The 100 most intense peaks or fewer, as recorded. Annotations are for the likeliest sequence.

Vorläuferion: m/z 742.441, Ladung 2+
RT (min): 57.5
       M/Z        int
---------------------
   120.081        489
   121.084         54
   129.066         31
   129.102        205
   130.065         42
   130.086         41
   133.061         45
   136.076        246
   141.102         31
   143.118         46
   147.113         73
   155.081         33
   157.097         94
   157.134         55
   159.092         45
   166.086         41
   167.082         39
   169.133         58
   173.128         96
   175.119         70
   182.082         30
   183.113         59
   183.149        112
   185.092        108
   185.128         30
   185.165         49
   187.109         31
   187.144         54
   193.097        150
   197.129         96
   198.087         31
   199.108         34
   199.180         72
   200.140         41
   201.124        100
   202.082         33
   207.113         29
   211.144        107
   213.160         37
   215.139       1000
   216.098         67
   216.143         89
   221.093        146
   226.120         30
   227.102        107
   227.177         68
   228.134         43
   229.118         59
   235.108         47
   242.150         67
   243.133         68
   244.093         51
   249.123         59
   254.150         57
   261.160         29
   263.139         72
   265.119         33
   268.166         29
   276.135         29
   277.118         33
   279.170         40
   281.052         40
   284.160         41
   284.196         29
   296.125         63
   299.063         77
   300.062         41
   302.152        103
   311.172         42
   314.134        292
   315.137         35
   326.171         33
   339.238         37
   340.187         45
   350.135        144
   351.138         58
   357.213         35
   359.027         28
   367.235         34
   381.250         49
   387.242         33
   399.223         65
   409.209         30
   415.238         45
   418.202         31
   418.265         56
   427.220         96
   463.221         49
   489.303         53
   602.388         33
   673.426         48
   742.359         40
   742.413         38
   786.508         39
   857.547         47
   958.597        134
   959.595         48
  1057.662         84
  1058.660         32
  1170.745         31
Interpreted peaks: y1-H2O 129.10, y1-NH3 130.09, y1 147.11, a2 157.10, b2-H2O 167.08, b2 185.09, b3-H2O 296.13, b3 314.13, b3+i 315.14, a4 399.22, b4-H2O 409.21, y4 418.27, b4 427.22, y5 489.30, y6 602.39, y7 673.43, y8 786.51, y9 857.55, y10 958.60, y10+i 959.60, y11 1057.66, y11+i 1058.66, y12 1170.75
Assignment: SPEIVTALAIAGTLK (confident, 99%)
PTMs: none; Formula: C67H118N16O21; Theoretical neutral mass: 1482.8657 Da; Intensity explained: 23%; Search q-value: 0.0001; Taxon: Mus musculus; Observed mass: 1482.867 Da; Peptide ends: one end was not made by the enzyme; Residues whose order the peaks leave open: S1-P2, G12-L14

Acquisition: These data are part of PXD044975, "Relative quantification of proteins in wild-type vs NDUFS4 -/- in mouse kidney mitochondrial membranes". Source organism: Mus musculus. Conditions of this sample: material: kidney mitochondrial membranes; genotype: Ndufs4 knockout (-/-); health: Leigh syndrome model; time: age 4-5 weeks. The protease used was trypsin. These are HCD spectra acquired on Q Exactive HF.